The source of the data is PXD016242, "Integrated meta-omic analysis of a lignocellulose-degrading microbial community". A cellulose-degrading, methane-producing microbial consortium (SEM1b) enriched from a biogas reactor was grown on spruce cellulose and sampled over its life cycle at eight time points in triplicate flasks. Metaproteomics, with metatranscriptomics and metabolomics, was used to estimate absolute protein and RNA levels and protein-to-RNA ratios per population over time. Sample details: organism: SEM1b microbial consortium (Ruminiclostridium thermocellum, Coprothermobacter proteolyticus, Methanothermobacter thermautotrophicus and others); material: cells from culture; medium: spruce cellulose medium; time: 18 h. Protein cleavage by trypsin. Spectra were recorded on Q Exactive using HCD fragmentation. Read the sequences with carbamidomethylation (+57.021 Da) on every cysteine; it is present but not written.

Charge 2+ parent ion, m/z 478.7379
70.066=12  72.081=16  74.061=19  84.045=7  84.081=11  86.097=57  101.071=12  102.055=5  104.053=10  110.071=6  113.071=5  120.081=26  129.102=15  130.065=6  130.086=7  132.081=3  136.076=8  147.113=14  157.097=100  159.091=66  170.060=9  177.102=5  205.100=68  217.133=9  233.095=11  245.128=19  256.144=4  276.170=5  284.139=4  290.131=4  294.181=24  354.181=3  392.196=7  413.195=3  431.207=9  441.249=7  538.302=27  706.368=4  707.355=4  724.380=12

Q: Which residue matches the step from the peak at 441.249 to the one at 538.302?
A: The gap is 97.053, which matches proline (P), residue mass 97.053.

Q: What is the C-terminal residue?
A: K, that is, lysine.

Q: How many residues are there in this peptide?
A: Peptide length = 7 residues.

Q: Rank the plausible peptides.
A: TMWPFFK
Conf.: 99%
Other possibilities: none close

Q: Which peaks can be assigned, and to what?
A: y1 147.113, y2 294.181, y3 441.249, y4 538.302, y5 724.380, b2 233.095, y1-H2O 129.102, y1-NH3 130.086, y2-H2O 276.170, y5-NH3 707.355, y5-NH3^2 354.181, a1 74.061, a2 205.100, internal PF-CO 217.133, internal PF 245.128, internal WP-CO 256.144, internal WP 284.139, internal PFF 392.196, internal WPF 431.207, imm(P) 70.066, imm(K-NH3) 84.081, imm(M) 104.053, imm(F) 120.081, imm(W) 159.091

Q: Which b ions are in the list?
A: b2.

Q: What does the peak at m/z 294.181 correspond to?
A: mz=294.181; ion=y2; description=the last 2 residues (FK), charge 1+